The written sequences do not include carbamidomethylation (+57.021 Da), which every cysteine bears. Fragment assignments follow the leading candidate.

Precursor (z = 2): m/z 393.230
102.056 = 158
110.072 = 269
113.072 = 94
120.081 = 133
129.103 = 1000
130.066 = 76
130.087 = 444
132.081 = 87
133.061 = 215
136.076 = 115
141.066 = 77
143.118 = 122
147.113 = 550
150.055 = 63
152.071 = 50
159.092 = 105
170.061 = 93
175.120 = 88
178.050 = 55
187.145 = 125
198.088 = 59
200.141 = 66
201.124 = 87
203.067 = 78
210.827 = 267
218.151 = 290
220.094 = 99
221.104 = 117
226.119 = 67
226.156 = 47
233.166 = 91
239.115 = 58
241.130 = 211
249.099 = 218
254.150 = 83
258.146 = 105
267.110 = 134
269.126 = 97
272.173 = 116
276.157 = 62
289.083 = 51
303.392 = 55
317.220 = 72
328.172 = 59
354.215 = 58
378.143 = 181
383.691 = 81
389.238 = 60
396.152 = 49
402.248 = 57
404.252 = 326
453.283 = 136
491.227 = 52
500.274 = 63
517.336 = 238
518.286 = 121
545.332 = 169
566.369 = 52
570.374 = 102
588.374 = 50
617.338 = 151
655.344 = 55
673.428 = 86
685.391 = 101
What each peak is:
mz,ion
129.103,y1-H2O
130.087,y1-NH3
147.113,y1
198.088,b3
200.141,y2-H2O
201.124,y2-NH3
218.151,y2
241.130,a4
254.150,int(S(-18.01)AI)
258.146,int(SVA)
269.126,b4
317.220,y3
404.252,y4
517.336,y5
588.374,y6
ID: GAS(-18.01)AISVAK
Conf.: 0.85
Could also be: none of these, probability 0.15
PTMs: dehydration on S3 | Calculated monoisotopic mass: 784.4443 Da | Bond coverage: 6 of 8 | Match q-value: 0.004

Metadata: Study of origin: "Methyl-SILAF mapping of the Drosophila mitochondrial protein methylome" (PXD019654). The specimen is from Drosophila melanogaster. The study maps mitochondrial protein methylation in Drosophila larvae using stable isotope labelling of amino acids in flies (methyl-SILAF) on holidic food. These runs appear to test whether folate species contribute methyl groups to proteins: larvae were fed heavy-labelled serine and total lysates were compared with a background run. The proteins had been digested by trypsin. Ions fragmented via HCD.